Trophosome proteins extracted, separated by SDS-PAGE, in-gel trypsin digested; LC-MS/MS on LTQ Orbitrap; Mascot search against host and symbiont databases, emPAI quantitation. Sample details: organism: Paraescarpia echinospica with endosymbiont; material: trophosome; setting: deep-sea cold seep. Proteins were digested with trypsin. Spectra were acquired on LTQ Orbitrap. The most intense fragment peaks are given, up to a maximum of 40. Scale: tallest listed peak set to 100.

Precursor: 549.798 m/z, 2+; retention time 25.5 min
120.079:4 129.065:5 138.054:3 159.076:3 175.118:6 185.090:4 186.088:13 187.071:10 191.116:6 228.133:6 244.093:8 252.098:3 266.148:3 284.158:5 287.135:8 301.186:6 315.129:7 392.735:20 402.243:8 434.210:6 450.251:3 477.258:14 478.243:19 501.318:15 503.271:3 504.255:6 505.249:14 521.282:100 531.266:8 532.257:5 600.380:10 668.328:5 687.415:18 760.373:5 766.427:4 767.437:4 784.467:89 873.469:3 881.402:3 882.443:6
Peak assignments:
- y1, 175.12
- y3, 402.24
- y4, 501.32
- y5, 600.38
- y6, 687.42
- y7, 784.47
- y7^2, 392.74
- b2, 129.07
- b3, 186.09
- b4, 315.13
- y7-17, 767.44
- y9-17^2, 477.26
- a4, 287.14
- internal GE-28, 159.08
- internal PS, 185.09
- internal GE, 187.07
- internal LN, 228.13
- internal GGE, 244.09
- internal PSV-18, 266.15
- internal PSV, 284.16
Sequence: AGGEPSVVLNR 99%
Elemental formula: C46H79N15O16
Calculated mass: 1097.5829 Da
Intensity explained: 55%
Backbone bonds with an ion: 8 of 10